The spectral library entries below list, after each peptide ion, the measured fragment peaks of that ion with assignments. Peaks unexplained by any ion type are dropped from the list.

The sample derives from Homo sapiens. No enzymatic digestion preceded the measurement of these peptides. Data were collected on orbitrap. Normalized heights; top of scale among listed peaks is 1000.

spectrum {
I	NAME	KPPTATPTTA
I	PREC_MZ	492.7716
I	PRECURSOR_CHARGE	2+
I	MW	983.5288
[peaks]
173.09	357 = y2-H2O
191.10	1000 = y2
208.14	61 = b2-H2O
209.13	80 = b2-NH3
226.15	250 = b2
296.16	96 = PPT internal
367.20	240 = PPTA internal
371.19	243 = y4-H2O
424.26	130 = b4
468.25	764 = PPTAT internal
477.28	53 = b5-H2O
495.29	214 = b5
568.35	66 = a6
578.33	385 = b6-H2O
596.34	971 = b6
766.45	60 = a8
776.43	732 = b8-H2O
794.44	366 = b8
895.49	53 = b9
}
Chance of being right: 99%